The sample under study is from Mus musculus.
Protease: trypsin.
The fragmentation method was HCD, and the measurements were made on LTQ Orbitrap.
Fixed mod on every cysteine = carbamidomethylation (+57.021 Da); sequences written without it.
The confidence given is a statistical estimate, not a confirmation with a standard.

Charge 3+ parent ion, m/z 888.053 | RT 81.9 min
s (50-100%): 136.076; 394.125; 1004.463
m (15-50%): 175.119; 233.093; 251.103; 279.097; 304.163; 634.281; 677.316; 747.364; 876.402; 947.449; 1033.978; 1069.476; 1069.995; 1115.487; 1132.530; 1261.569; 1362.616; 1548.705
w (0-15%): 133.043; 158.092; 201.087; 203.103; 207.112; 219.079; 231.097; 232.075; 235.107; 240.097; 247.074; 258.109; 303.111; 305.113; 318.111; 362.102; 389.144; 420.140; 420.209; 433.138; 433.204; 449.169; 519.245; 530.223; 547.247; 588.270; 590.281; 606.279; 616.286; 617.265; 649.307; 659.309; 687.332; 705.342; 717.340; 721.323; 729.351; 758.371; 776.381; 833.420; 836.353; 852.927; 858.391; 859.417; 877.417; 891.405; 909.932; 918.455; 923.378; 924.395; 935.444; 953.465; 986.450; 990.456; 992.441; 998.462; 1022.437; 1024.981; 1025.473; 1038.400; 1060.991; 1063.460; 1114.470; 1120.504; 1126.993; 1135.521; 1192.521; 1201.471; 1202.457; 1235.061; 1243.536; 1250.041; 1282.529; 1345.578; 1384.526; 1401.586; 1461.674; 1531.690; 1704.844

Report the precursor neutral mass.
2661.137 Da, obtained as 3 × (m/z − 1.00728).

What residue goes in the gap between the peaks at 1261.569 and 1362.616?
With a residue mass of 101.048, threonine (T) matches the gap of 101.047.

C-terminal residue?
Arginine, written R.

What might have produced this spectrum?
YDDMAACMK[+28.0313]SVTEQGAELSNEER (prob. 0.90)

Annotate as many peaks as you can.
y1 +R at 175.119 | y2 +E at 304.163 | y3 +E at 433.204 | y4 +N at 547.247 | y5 +S at 634.281 | y6 +L at 747.364 | y7 +E at 876.402 | y8 +A at 947.449 | y9 +G at 1004.463 | y10 +Q at 1132.530 | y11 +E at 1261.569 | y12 +T at 1362.616 | y13 +V at 1461.674 | y14 +S at 1548.705 | y15 +K[+28.0313] at 1704.844 | y15²⁺ at 852.927 | y16²⁺ +M at 918.455 | y17²⁺ +C at 998.462 | y18²⁺ +A at 1033.978 | y21²⁺ +DMA at 1192.521 | y22²⁺ +D at 1250.041 | b2 +YD at 279.097 | b3 +D at 394.125 | b10 at 1201.471 | b12 +VT at 1401.586 | b20²⁺ at 1115.487 | y1-NH3 at 158.092 | y4-NH3 at 530.223 | y6-H2O at 729.351 | y7-H2O at 858.391 | y9-H2O at 986.450 | y11-H2O at 1243.536 | y12-NH3 at 1345.578 | y14-NH3 at 1531.690 | y16-NH3²⁺ at 909.932 | y18-H2O²⁺ at 1024.981 | y18-NH3²⁺ at 1025.473 | y19-NH3²⁺ at 1060.991 | b11-H2O at 1282.529 | a2 at 251.103 | AE internal at 201.087 | TE-CO internal at 203.103 | DM-CO internal at 219.079 | TE internal at 231.097 | AC internal at 232.075 | EQ-H2O internal at 240.097 | DM internal at 247.074 | EQ internal at 258.109 | AAC internal at 303.111 | DMA internal at 318.111 | DDM internal at 362.102 | DDMA internal at 433.138 | ACMK[+28.0313] internal at 519.245 | C(cam) immonium at 133.043 | Y immonium at 136.076

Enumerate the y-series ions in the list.
y1, y2, y3, y4, y5, y6, y7, y8, y9, y10, y11, y12, y13, y14, y15, y16, y17, y18, y21 and y22.

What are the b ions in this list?
b2, b3, b10, b12 and b20.